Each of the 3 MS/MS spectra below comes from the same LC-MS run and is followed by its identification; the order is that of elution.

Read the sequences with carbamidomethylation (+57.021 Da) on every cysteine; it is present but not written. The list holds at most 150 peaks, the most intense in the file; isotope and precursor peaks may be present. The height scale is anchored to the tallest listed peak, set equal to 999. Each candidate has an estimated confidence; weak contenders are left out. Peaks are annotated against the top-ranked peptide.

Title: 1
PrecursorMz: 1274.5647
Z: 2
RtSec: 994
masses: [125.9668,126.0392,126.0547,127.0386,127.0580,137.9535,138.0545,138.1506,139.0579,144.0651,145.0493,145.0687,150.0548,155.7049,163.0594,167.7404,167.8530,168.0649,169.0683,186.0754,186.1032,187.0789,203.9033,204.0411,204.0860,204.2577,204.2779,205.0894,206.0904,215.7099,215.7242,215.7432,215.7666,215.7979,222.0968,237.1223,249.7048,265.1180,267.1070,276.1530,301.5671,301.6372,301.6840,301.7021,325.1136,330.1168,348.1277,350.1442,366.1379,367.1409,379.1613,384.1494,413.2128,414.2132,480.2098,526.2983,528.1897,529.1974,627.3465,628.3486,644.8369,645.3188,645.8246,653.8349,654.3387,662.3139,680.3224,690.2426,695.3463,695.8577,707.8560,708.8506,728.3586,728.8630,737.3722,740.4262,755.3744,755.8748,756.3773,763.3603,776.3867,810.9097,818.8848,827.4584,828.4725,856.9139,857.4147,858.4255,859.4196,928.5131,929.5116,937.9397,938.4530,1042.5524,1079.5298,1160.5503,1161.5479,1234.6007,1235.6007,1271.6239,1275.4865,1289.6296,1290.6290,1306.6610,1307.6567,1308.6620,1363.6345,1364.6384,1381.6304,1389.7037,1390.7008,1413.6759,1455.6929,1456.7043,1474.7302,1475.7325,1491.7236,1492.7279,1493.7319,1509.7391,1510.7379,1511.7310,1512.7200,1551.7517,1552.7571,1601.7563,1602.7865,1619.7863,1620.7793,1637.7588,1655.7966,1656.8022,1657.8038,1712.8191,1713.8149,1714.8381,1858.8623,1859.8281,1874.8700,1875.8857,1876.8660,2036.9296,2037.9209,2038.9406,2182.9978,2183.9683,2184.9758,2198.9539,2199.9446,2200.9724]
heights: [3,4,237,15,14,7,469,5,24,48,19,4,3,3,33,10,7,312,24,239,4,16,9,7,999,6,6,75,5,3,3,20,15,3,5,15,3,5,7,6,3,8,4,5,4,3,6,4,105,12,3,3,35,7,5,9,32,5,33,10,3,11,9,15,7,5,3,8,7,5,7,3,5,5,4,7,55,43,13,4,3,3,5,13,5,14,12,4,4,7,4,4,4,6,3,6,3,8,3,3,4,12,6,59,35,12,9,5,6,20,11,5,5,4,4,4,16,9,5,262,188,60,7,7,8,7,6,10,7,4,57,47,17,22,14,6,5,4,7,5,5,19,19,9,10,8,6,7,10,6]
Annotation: 138.0545 ox HexNAc fragment, 139.0579 ox HexNAc fragment M+1, 144.0651 ox HexNAc fragment, 145.0687 ox HexNAc fragment M+1, 168.0649 ox HexNAc-2H2O, 169.0683 ox HexNAc-2H2O M+1, 186.0754 ox HexNAc-H2O, 187.0789 ox HexNAc-H2O M+1, 204.0860 ox HexNAc, 205.0894 ox HexNAc M+1, 206.0904 ox HexNAc M+2, 237.1223 a2, 267.1070 internal HE, 366.1379 ox HexHexNAc, 367.1409 ox HexHexNAc M+1, 379.1613 internal YNT, 413.2128 y3, 414.2132 y3 M+1, 528.1897 ox Hex2HexNAc, 529.1974 ox Hex2HexNAc M+1, 627.3465 y5, 628.3486 y5 M+1, 653.8349 Y0^2, 654.3387 Y0^2 M+1, 755.3744 Y1^2, 755.8748 Y1^2 M+1, 756.3773 Y1^2 M+2, 827.4584 y7, 856.9139 Y2^2, 857.4147 Y2^2 M+1, 1306.6610 Y0, 1307.6567 Y0 M+1, 1308.6620 Y0 M+2, 1509.7391 Y1, 1510.7379 Y1 M+1, 1511.7310 Y1 M+2, 1655.7966 Y1+Fuc, 1656.8022 Y1+Fuc M+1, 1657.8038 Y1+Fuc M+2, 1712.8191 Y2, 1713.8149 Y2 M+1, 2036.9296 Y4, 2037.9209 Y4 M+1, 2038.9406 Y4 M+2
Top hit: TYN[+1241.4545]TSITIHEK
Assignment confidence: 0.90
PTMs: an N-glycan of composition HexNAc3Hex3Fuc1 on N3
Elemental formula: C105H170N18O54
Monoisotopic mass: 2547.1110 Da
Taxon: Mus musculus
Order not fixed by the main ion series: T1-T4, S5-I6, T7-I8, H9-K11

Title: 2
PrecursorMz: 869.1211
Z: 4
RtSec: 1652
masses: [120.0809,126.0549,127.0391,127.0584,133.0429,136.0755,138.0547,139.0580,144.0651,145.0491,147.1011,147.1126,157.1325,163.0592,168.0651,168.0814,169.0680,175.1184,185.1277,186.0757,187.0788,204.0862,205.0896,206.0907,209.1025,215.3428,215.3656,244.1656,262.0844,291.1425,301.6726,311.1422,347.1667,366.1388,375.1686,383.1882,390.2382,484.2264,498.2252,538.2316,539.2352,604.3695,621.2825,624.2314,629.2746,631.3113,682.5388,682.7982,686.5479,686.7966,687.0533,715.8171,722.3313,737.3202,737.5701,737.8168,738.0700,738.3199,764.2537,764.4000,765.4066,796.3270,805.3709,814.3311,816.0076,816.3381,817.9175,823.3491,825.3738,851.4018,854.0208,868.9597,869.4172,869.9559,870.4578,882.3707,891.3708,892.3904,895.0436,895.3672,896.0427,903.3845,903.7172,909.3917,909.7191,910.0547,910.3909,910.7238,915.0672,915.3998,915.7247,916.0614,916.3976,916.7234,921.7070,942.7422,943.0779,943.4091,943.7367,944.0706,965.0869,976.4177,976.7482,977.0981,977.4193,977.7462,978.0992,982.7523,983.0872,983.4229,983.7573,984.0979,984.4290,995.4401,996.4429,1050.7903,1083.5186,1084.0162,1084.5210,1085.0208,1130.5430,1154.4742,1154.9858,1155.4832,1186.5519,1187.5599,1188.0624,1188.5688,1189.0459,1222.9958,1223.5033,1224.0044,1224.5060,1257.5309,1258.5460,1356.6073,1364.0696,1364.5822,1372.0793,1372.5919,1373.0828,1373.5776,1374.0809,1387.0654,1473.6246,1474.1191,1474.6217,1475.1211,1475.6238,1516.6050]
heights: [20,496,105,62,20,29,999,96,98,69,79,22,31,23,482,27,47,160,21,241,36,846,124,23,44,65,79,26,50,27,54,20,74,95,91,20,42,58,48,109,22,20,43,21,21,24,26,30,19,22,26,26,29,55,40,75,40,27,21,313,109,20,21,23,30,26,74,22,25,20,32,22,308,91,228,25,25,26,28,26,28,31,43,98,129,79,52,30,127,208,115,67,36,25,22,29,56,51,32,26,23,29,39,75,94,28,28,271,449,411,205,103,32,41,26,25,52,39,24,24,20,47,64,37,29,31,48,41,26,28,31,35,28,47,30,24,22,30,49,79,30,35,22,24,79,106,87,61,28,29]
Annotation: 120.0809 imm. F, 133.0429 imm. C(cam), 136.0755 imm. Y, 138.0547 ox HexNAc fragment, 139.0580 ox HexNAc fragment M+1, 144.0651 ox HexNAc fragment, 157.1325 a2, 168.0651 ox HexNAc-2H2O, 169.0680 ox HexNAc-2H2O M+1, 175.1184 y1, 185.1277 b2, 186.0757 ox HexNAc-H2O, 187.0788 ox HexNAc-H2O M+1, 204.0862 ox HexNAc, 205.0896 ox HexNAc M+1, 206.0907 ox HexNAc M+2, 262.0844 internal CT, 311.1422 y5^2, 347.1667 y3, 366.1388 ox HexHexNAc, 375.1686 internal LCT, 484.2264 y4, 498.2252 y8^2, 621.2825 y5, 629.2746 y10^2, 686.5479 Y0^4, 686.7966 Y0^4 M+1, 687.0533 Y0^4 M+2, 722.3313 y6, 737.3202 Y1^4, 737.5701 Y1^4 M+1, 737.8168 Y1^4 M+2, 738.0700 Y1^4 M+3, 814.3311 y13-NH3^2, 882.3707 y7, 891.3708 y14^2, 915.0672 Y0^3, 915.3998 Y0^3 M+1, 977.4193 y8-H2O, 982.7523 Y1^3, 983.0872 Y1^3 M+1, 983.4229 Y1^3 M+2, 983.7573 Y1^3 M+3, 995.4401 y8, 996.4429 y8 M+1, 1154.4742 y18^2, 1154.9858 y18^2 M+1, 1155.4832 y18^2 M+2, 1222.9958 y19^2, 1223.5033 y19^2 M+1, 1224.0044 y19^2 M+2, 1224.5060 y19^2 M+3, 1257.5309 y10, 1356.6073 y11, 1372.0793 Y0^2, 1372.5919 Y0^2 M+1, 1373.0828 Y0^2 M+2, 1373.5776 Y0^2 M+3, 1473.6246 Y1^2, 1474.1191 Y1^2 M+1, 1474.6217 Y1^2 M+2, 1475.1211 Y1^2 M+3
Top hit: ALN[+730.2644]HSEYFHQCVFDLCTHHGDR
Assignment confidence: 0.90
PTMs: an N-glycan of composition HexNAc2Hex2 on N3
Elemental formula: C146H213N39O56S2
Monoisotopic mass: 3472.4460 Da
Taxon: Mus musculus
Order not fixed by the main ion series: A1-L2, S5-F8, H9-C11, F13-D14, G20-D21

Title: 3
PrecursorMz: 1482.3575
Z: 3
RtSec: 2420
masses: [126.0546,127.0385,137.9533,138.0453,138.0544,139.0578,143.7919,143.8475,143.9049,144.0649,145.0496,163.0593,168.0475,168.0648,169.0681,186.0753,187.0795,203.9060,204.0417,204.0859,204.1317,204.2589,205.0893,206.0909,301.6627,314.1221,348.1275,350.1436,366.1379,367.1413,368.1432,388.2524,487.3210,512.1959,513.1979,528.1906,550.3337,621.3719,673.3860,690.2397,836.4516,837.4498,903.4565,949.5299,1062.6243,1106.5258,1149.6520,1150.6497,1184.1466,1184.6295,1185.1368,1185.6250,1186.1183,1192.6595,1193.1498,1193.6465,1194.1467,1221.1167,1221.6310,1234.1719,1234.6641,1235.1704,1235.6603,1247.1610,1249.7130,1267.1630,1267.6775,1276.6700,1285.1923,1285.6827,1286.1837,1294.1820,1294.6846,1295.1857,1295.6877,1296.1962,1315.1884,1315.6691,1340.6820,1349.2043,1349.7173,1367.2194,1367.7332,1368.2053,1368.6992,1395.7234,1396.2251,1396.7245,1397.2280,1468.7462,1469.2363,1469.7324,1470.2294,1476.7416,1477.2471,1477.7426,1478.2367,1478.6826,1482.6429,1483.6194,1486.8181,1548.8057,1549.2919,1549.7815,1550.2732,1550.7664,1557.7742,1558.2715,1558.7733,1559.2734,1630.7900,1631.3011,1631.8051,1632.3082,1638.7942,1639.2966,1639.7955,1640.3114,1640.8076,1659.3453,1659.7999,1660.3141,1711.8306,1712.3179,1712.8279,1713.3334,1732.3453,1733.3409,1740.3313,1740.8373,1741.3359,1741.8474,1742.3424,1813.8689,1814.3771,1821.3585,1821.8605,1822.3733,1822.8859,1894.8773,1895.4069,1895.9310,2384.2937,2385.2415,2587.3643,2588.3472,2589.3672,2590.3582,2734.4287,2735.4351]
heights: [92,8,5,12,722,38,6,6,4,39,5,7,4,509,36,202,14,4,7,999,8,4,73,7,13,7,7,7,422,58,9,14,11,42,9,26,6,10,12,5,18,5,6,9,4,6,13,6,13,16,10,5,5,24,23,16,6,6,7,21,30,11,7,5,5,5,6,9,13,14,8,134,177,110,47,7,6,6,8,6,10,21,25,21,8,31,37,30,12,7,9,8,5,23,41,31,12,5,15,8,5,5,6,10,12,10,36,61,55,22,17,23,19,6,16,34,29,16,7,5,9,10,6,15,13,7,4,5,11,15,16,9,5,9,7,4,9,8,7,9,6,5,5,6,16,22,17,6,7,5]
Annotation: 138.0544 ox HexNAc fragment, 139.0578 ox HexNAc fragment M+1, 144.0649 ox HexNAc fragment, 168.0648 ox HexNAc-2H2O, 169.0681 ox HexNAc-2H2O M+1, 186.0753 ox HexNAc-H2O, 187.0795 ox HexNAc-H2O M+1, 204.0859 ox HexNAc, 205.0893 ox HexNAc M+1, 206.0909 ox HexNAc M+2, 366.1379 ox HexHexNAc, 367.1413 ox HexHexNAc M+1, 368.1432 ox HexHexNAc M+2, 388.2524 y4, 487.3210 y5, 512.1959 ox HexHexNAcFuc, 513.1979 ox HexHexNAcFuc M+1, 528.1906 ox Hex2HexNAc, 673.3860 y7, 836.4516 y8, 837.4498 y8 M+1, 1149.6520 y11, 1150.6497 y11 M+1, 1192.6595 Y0^2, 1294.1820 Y1^2, 1294.6846 Y1^2 M+1, 1295.1857 Y1^2 M+2, 1295.6877 Y1^2 M+3, 1367.2194 Y1+Fuc^2, 1395.7234 Y2^2, 1396.2251 Y2^2 M+1, 1396.7245 Y2^2 M+2, 1397.2280 Y2^2 M+3, 1476.7416 Y3^2, 1477.2471 Y3^2 M+1, 1477.7426 Y3^2 M+2, 1478.2367 Y3^2 M+3, 1557.7742 Y4^2, 1558.2715 Y4^2 M+1, 1558.7733 Y4^2 M+2, 1559.2734 Y4^2 M+3, 1638.7942 Y5^2, 1639.2966 Y5^2 M+1, 1639.7955 Y5^2 M+2, 2587.3643 Y1, 2588.3472 Y1 M+1, 2589.3672 Y1 M+2, 2590.3582 Y1 M+3
Top hit: LVTVHAYNHTVSLIYGEVGLAK, glycosylated (about 2061 Da of glycan, composition uncertain)
Assignment confidence: 0.90

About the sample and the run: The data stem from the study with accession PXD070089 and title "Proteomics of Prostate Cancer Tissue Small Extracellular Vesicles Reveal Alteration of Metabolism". The sample under study is from Mus musculus. The study compares the proteome of small extracellular vesicles isolated from orthotopic prostate tumours in nude mice with those from normal prostate tissue, to find metabolic changes linked to prostate cancer. Tumours came from implanted luciferase-labelled prostate cancer cells, and tissues were harvested after four weeks. Sample details: material: prostate tissue small extracellular vesicles; extract: ultracentrifugation with iodixanol density cushion. Cleaved with trypsin. Instrument and fragmentation method: Q Exactive HF, HCD.